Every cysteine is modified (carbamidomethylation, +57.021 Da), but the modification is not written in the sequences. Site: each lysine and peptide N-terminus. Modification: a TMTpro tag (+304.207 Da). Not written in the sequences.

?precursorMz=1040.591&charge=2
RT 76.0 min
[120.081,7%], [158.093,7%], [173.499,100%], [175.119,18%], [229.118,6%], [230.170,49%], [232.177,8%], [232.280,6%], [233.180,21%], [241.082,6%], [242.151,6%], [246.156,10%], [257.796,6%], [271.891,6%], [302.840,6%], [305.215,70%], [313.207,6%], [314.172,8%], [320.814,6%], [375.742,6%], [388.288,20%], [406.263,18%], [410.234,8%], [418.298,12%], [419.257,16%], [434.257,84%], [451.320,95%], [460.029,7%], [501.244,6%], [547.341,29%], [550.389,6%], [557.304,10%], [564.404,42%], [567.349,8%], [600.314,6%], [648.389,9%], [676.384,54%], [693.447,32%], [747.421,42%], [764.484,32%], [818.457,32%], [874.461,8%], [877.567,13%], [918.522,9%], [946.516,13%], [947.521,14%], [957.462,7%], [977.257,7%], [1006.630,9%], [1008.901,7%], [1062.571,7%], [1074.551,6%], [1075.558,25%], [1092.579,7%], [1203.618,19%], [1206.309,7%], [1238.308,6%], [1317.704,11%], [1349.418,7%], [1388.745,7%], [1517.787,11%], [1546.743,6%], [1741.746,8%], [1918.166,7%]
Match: ELEAAQEQLAELK 0.99
Calculated monoisotopic mass: 2079.1709 Da
Taxon: Rattus norvegicus
Residues whose order the peaks leave open: none
Identified fragments:
242.151,internal QL
305.215,intact tag
314.172,internal LEA
406.263,a_1
434.257,b_1
451.320,y_1
547.341,b_2
564.404,y_2
648.389,a_3
676.384,b_3
693.447,y_3
747.421,b_4
764.484,y_4
818.457,b_5
877.567,y_5
918.522,a_6
946.516,b_6
947.521,b_6 isotope
1075.558,b_7
1203.618,b_8

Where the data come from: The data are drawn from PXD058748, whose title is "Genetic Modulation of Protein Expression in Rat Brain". The origin of the sample is Rattus norvegicus. Recorded for this sample: material: whole brain. The protease here was trypsin. Run on Orbitrap Fusion, fragmented with HCD.